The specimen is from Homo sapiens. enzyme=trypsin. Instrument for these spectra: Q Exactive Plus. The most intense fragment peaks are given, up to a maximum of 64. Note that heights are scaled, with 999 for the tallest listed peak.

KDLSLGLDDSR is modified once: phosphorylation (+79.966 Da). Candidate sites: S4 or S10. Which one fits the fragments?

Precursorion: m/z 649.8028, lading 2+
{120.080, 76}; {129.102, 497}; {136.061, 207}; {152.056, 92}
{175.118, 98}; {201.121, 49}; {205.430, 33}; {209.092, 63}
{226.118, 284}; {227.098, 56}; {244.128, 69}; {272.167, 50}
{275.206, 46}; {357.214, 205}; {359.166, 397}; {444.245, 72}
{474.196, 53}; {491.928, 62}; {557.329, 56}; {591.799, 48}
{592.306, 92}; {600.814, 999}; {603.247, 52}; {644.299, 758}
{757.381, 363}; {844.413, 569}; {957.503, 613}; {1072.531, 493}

The modified residue is S10: KDLSLGLDDS(+79.97)R. S10, not S4, is consistent with b4 at 444.245 and b5 at 557.329.

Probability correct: 0.99
Annotated peaks: y1 (175.118) | internal LS (201.121) | b2-H2O (226.118) | b2 (244.128) | b3 (357.214) | y3-H3PO4 (359.166) | b4 (444.245) | y4-H3PO4 (474.196) | b5 (557.329) | p-H3PO4²⁺ (600.814) | y6-H3PO4 (644.299) | y7-H3PO4 (757.381) | y8-H3PO4 (844.413) | y10-H3PO4 (1072.531)